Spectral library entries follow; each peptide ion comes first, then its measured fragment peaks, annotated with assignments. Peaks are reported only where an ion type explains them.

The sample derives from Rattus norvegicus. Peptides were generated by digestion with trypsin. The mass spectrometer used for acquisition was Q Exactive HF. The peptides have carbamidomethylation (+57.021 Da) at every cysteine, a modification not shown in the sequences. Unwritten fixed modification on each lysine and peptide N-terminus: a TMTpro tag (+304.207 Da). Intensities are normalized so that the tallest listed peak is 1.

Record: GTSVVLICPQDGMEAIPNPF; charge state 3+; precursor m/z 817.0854
(120.081, 0.08) immonium F
(184.108, 0.04) internal PN-28
(212.103, 0.20) internal PN
(226.119, 0.08) internal PQ
(263.139, 0.80) y2
(274.120, 0.02) internal IC
(305.215, 0.02) tag ion
(341.145, 0.13) internal PQD
(360.155, 0.02) y3-17
(377.182, 0.04) y3
(386.149, 0.04) internal CPQ
(398.167, 0.08) internal PQDG
(457.208, 0.03) y4-17
(463.283, 0.03) b2
(474.235, 0.15) y4
(501.176, 0.05) internal CPQD
(529.208, 0.05) internal PQDGM
(532.305, 0.03) b3-18
(550.315, 0.11) b3
(621.389, 0.07) a4
(631.373, 0.06) b4-18
(649.384, 0.53) b4
(658.250, 0.11) internal PQDGME
(720.458, 0.03) a5
(748.452, 1.00) b5
(833.541, 0.03) a6
(861.536, 0.87) b6
(946.625, 0.03) a7
(974.621, 0.45) b7
(1106.657, 0.06) a8
(1134.652, 0.26) b8
Assignment confidence: confident

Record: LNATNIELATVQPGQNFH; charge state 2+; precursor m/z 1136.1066
(110.071, 0.12) immonium H
(156.077, 0.33) y1
(283.140, 0.08) internal QPG
(285.134, 0.03) y2-18
(303.145, 0.12) y2
(305.214, 0.05) tag ion
(390.303, 0.06) a1
(397.183, 0.11) internal PGQN
(400.164, 0.03) y3-17
(417.188, 0.11) y3
(418.298, 0.18) b1
(532.341, 0.12) b2
(544.250, 0.19) internal PGQNF
(575.383, 0.04) a3
(602.268, 0.07) y5
(603.378, 0.14) b3
(682.294, 0.17) y6-17
(699.321, 1.00) y6
(704.426, 0.15) b4
(790.473, 0.03) a5
(800.458, 0.05) b5-18
(810.352, 0.28) y7-17
(818.469, 0.32) b5
(827.375, 0.03) y7
(903.558, 0.06) a6
(926.447, 0.04) y8
(931.552, 0.40) b6
(1027.493, 0.07) y9
(1032.601, 0.03) a7
(1043.569, 0.04) b7-17
(1060.595, 0.63) b7
(1098.532, 0.05) y10
(1145.685, 0.03) a8
(1173.679, 0.41) b8
(1211.616, 0.04) y11
(1227.691, 0.03) b9-17
(1244.717, 0.37) b9
(1327.753, 0.24) b10-18
(1340.658, 0.03) y12
(1345.765, 0.21) b10
(1426.822, 0.22) b11-18
(1444.832, 0.06) b11
(1555.866, 0.03) b12-17
(1572.892, 0.16) b12
Assignment confidence: confident

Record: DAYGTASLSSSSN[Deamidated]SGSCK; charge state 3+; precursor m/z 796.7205
(136.076, 0.07) immonium Y
(157.061, 0.06) internal SS-18
(173.128, 0.06) internal SL-28
(175.071, 0.06) internal SS
(201.123, 0.06) internal SL
(203.066, 0.04) internal SN[Deamidated]
(272.088, 0.05) internal SSN[Deamidated]-18
(290.098, 0.05) internal SSN[Deamidated]
(305.214, 0.07) tag ion
(420.241, 0.11) b1
(451.320, 0.39) y1
(491.278, 0.21) b2
(611.350, 0.50) y2
(626.347, 0.04) a3
(654.342, 0.38) b3
(698.382, 0.34) y3
(711.363, 0.44) b4
(737.393, 0.06) y4-18
(755.404, 0.48) y4
(784.416, 0.12) a5
(794.400, 0.45) b5-18
(812.410, 0.57) b5
(824.425, 0.04) y5-18
(842.435, 0.42) y5
(855.452, 0.05) a6
(865.437, 0.39) b6-18
(883.447, 0.52) b6
(939.453, 0.06) y6-18
(942.485, 0.08) a7
(952.469, 1.00) b7-18
(957.462, 0.26) y6
(970.479, 0.70) b7
(1026.483, 0.07) y7-18
(1044.495, 0.25) y7
(1055.568, 0.05) a8
(1065.554, 0.24) b8-18
(1083.564, 0.17) b8
(1113.517, 0.06) y8-18
(1131.526, 0.17) y8
(1152.586, 0.11) b9-18
(1170.596, 0.20) b9
(1218.559, 0.14) y9
(1239.620, 0.04) b10-18
(1287.579, 0.06) y10-18
(1305.591, 0.17) y10
Assignment confidence: confident

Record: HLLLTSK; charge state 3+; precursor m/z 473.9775
(110.071, 0.02) immonium H
(187.144, 0.02) internal LT-28
(199.180, 0.05) internal LL-28
(215.139, 0.02) internal LT
(221.640, 0.24) b1^2+
(227.175, 0.03) internal LL
(305.214, 0.06) tag ion
(414.278, 0.13) a1
(442.273, 1.00) b1
(451.320, 0.17) y1
(520.340, 0.01) y2-18
(527.362, 0.12) a2
(537.349, 0.02) b2-18
(538.352, 0.32) y2
(555.357, 0.85) b2
(621.389, 0.03) y3-18
(639.399, 0.38) y3
(640.446, 0.13) a3
(668.441, 0.26) b3
(734.473, 0.03) y4-18
(752.483, 0.16) y4
(781.524, 0.02) b4
(864.562, 0.02) b5-18
(865.567, 0.03) y5
Assignment confidence: confident